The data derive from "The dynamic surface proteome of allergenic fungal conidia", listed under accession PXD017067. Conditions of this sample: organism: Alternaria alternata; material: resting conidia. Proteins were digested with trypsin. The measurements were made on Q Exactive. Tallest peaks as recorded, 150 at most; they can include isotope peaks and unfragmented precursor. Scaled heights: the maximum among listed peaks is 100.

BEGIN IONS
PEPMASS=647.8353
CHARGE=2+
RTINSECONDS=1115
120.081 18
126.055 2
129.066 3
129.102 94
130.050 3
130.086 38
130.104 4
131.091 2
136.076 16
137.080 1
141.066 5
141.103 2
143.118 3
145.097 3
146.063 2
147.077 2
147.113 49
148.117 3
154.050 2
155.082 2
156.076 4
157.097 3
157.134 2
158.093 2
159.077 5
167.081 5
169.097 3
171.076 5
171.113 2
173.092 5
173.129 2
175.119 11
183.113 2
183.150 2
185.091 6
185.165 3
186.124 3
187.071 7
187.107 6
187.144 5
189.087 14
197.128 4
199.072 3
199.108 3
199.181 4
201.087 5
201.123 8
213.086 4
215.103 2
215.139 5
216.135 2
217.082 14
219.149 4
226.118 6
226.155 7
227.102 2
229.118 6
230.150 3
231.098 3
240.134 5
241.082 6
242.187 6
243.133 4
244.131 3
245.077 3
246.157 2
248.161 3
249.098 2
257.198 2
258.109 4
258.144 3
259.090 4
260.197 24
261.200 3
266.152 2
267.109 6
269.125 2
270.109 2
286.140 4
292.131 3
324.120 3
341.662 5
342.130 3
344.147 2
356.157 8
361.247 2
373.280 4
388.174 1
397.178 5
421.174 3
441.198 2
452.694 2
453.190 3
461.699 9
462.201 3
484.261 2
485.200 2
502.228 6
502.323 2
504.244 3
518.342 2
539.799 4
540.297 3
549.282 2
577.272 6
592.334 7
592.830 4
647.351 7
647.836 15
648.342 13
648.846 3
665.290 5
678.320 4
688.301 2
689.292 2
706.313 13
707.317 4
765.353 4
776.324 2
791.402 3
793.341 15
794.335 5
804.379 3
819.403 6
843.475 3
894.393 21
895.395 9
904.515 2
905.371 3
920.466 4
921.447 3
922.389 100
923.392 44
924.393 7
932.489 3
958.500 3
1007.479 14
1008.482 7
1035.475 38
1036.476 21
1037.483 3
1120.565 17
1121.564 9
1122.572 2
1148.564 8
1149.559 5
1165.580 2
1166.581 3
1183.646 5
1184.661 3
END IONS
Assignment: SEERYQEIIK (confidence 0.99)
Molecular formula: C56H91N15O20
Calculated mass: 1293.6565 Da
Precursor mass error: -0.3 ppm
Bond coverage: 7 of 9
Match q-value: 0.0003
Residues the ladder does not order: S1-E2, E3-R4
Explained peaks: {"129.10": "y1-H2O", "130.09": "y1-NH3", "130.10": "y1-H2O isotope", "131.09": "y1-NH3 isotope", "136.08": "Y immonium", "137.08": "Y immonium isotope", "147.11": "y1", "148.12": "y1 isotope", "189.09": "a2", "199.07": "b2-H2O", "215.14": "internal-EI-CO", "217.08": "b2", "231.10": "internal-EE-CO", "241.08": "internal-EE-H2O", "242.19": "y2-H2O", "243.13": "internal-EI", "258.11": "internal-QE", "259.09": "internal-EE", "260.20": "y2", "261.20": "y2 isotope", "292.13": "internal-YQ", "373.28": "y3", "388.17": "b6-H2O++", "397.18": "b6++", "421.17": "internal-YQE", "452.69": "b7-H2O++", "453.19": "b7-NH3++", "461.70": "b7++", "462.20": "b7++ isotope", "485.20": "b4-NH3", "502.23": "b4", "502.32": "y4", "539.80": "y8++", "540.30": "y8++ isotope", "577.27": "internal-ERYQ", "647.84": "precursor++", "648.34": "precursor++ isotope", "648.85": "precursor++ 2nd isotope", "665.29": "b5", "765.35": "a6", "776.32": "b6-NH3", "793.34": "b6", "894.39": "a7", "895.40": "a7 isotope", "905.37": "b7-NH3", "922.39": "b7", "923.39": "b7 isotope", "924.39": "b7 2nd isotope", "1007.48": "a8", "1008.48": "a8 isotope", "1035.48": "b8", "1036.48": "b8 isotope", "1037.48": "b8 2nd isotope", "1120.57": "a9", "1121.56": "a9 isotope", "1122.57": "a9 2nd isotope", "1148.56": "b9", "1149.56": "b9 isotope"}